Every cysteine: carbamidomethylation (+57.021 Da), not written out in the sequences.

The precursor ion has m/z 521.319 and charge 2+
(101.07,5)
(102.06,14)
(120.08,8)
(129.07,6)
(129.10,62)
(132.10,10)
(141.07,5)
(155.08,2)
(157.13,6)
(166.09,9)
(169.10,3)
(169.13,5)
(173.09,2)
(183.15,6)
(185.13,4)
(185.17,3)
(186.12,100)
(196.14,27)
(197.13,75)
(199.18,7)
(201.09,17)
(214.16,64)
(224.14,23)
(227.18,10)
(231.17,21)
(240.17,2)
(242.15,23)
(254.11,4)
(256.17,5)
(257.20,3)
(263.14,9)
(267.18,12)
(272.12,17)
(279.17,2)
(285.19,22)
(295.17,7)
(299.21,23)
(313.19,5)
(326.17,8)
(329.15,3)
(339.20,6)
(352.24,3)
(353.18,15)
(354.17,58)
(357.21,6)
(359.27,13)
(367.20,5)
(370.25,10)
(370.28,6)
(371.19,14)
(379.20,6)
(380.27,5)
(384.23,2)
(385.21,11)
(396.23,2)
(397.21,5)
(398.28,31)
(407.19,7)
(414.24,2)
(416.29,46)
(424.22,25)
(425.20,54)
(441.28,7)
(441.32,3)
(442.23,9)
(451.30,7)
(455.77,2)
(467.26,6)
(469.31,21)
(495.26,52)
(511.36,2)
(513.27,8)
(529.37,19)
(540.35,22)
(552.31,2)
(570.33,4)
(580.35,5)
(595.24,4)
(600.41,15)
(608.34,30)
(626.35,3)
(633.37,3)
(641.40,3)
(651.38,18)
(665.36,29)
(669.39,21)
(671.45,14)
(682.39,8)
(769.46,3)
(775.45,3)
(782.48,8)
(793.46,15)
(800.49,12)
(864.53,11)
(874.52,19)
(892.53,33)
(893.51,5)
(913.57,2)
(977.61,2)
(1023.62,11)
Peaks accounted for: 132.10 -> y_1; 231.17 -> y_2; 359.27 -> y_3; 416.29 -> y_4; 529.37 -> y_5; 600.41 -> y_6; 671.45 -> y_7; 800.49 -> y_8; 913.57 -> y_9; 242.15 -> b_2; 371.19 -> b_3; 442.23 -> b_4; 513.27 -> b_5; 626.35 -> b_6; 455.77 -> b_9^2+; 398.28 -> y_4-H2O; 782.48 -> y_8-H2O; 224.14 -> b_2-H2O; 353.18 -> b_3-H2O; 354.17 -> b_3-NH3; 424.22 -> b_4-H2O; 425.20 -> b_4-NH3; 495.26 -> b_5-H2O; 608.34 -> b_6-H2O; 665.36 -> b_7-H2O; 793.46 -> b_8-H2O; 892.53 -> b_9-H2O; 893.51 -> b_9-NH3; 101.07 -> a_1; 214.16 -> a_2; 414.24 -> a_4; 157.13 -> int. AI-CO; 173.09 -> int. EA-CO; 185.13 -> int. AI; 186.12 -> int. GK; 201.09 -> int. EA; 254.11 -> int. EAA-H2O; 256.17 -> int. AAI; 272.12 -> int. EAA; 285.19 -> int. GKV; 299.21 -> int. IGK; 313.19 -> int. AAIG; 370.25 -> int. AIGK; 385.21 -> int. LEAA; 102.06 -> imm(E)
Hits: {"QLEAAIGKVL": "99%"}
Elemental formula: C47H84N12O14; Monoisotopic mass: 1040.6230 Da; Share of listed intensity explained: 64%; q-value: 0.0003; Source protein: Very long-chain specific acyl-CoA dehydrogenase, mitochondrial (acdh-12, Q19057); Position in protein: 380-389; Species: Caenorhabditis elegans

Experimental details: Material from Caenorhabditis elegans was analysed. The sample: strain: syp-4::ha(ie29); gfp::cosa-1(meIs8); genotype: HA-tagged SYP-4, GFP-tagged COSA-1; material: meiotic nuclei from germline; time: young adult (48 hours after L1); medium: peptone-enriched nematode growth medium with E. coli OP50; treatment: bait: anti-HA antibody (SYP-4::HA); extract: anti-HA immunoprecipitation, in-gel digestion. Digested with chymotrypsin.